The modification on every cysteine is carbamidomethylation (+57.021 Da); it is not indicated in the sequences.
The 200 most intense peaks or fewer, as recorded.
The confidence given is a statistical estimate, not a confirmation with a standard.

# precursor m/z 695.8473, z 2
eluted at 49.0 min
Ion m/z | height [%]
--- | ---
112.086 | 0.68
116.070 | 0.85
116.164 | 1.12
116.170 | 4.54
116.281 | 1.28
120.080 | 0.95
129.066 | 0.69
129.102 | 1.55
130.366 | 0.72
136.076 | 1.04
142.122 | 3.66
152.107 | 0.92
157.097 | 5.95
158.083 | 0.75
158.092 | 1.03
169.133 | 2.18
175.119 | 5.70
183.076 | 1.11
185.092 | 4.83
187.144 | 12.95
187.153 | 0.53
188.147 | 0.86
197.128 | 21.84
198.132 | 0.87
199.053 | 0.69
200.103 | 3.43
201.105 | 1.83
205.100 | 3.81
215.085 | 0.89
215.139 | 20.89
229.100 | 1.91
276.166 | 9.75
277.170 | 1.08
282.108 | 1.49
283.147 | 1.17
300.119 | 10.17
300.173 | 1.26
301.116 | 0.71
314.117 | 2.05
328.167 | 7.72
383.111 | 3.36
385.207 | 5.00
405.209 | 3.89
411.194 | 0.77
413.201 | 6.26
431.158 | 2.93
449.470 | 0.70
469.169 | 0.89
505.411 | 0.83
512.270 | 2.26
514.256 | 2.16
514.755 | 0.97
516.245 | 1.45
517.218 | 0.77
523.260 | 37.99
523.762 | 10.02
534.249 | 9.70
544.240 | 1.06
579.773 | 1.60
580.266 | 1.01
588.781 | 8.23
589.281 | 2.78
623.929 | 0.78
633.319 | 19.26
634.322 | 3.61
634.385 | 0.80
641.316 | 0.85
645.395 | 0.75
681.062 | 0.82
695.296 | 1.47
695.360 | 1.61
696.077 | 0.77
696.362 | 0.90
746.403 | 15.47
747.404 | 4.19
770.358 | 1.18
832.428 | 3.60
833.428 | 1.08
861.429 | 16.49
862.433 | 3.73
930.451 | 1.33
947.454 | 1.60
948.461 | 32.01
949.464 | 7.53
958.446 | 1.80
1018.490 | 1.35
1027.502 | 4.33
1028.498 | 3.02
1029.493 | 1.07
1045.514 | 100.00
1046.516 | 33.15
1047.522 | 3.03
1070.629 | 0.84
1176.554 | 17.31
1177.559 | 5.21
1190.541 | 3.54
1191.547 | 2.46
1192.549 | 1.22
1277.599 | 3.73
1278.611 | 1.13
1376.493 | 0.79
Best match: LTMPSDIVEETR 99%
Modified residues: none
Formula: C58H99N15O22S
Precursor error: -0.7 ppm
Bonds covered: 11 of 11
Residues whose order the peaks leave open: none
Interpreted peaks: {"175.12": "y1", "276.17": "y2", "405.21": "y3", "534.25": "y4", "633.32": "y5", "746.40": "y6", "861.43": "y7", "948.46": "y8", "1045.51": "y9", "523.26": "y9^2", "1176.55": "y10", "588.78": "y10^2", "1277.60": "y11", "215.14": "b2", "158.09": "y1-17", "516.25": "y4-18", "930.45": "y8-18", "1027.50": "y9-18", "514.26": "y9-18^2", "579.77": "y10-18^2", "580.27": "y10-17^2", "197.13": "b2-18", "328.17": "b3-18", "187.14": "a2", "157.10": "internal-PS-28", "185.09": "internal-PS", "201.11": "internal-MP-28", "229.10": "internal-MP", "282.11": "internal-PSD-18", "300.12": "internal-PSD", "413.20": "internal-PSDI", "431.16": "internal-MPSD", "512.27": "internal-PSDIV", "641.32": "internal-PSDIVE", "112.09": "immonium R-17", "188.15": "a2 13C", "198.13": "b2-18 13C", "277.17": "y2 13C", "514.76": "y9-18^2 13C", "523.76": "y9^2 13C", "589.28": "y10^2 13C", "634.32": "y5 13C", "747.40": "y6 13C", "862.43": "y7 13C", "949.46": "y8 13C", "1028.50": "y9-18 13C", "1029.49": "y9-18 13C2", "1046.52": "y9 13C", "1047.52": "y9 13C2", "1177.56": "y10 13C", "1278.61": "y11 13C"}

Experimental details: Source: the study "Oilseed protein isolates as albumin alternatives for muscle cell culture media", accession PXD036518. Sample details: organism: Brassica napus; material: rapeseed protein isolate; extract: alkaline extraction, acid precipitation, soluble at pH 7.2, ultrafiltration 3 kDa. Cleaved with trypsin. The peptide ions were fragmented by HCD; the mass spectrometer was Orbitrap Exploris 480.